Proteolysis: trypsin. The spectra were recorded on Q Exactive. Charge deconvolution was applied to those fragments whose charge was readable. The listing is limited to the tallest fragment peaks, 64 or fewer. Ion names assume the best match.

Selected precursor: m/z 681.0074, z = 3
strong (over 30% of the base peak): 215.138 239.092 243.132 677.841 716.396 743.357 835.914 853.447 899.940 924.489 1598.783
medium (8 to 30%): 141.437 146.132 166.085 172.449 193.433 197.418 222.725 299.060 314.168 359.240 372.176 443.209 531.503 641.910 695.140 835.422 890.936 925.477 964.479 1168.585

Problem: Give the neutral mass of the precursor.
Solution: In daltons, 2040.000, from (m/z − 1.00728) × 3.

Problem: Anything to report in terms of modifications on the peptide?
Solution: The answer is no.

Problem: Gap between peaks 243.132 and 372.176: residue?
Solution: Gap: 129.044 | Match: glutamate (E) | Residue mass: 129.043

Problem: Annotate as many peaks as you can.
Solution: a2 215.138, b2 243.132, internal EAL 314.168, y3 359.240, b3 372.176, b4 443.209, y12++ 677.841, y6 716.396, y13++ 743.357, y15++ 835.422, y7 853.447, y16-H2O++ 890.936, y16++ 899.940, y8 924.489, y17++ 964.479, y14 1598.783

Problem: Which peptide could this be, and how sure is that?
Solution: LEEALMADMLAHVEELAR
Chance of being right: 0.99

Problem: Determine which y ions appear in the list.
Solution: y3, y6, y7, y8, y12, y13, y14, y15, y16 and y17.

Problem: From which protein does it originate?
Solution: Methyl-CpG-binding domain protein 3 (MBD3, O95983), residues 239 to 256.

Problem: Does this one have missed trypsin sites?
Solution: The peptide contains none.

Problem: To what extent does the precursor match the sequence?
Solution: Error in ppm: -0.8 (calculated m/z 681.0079).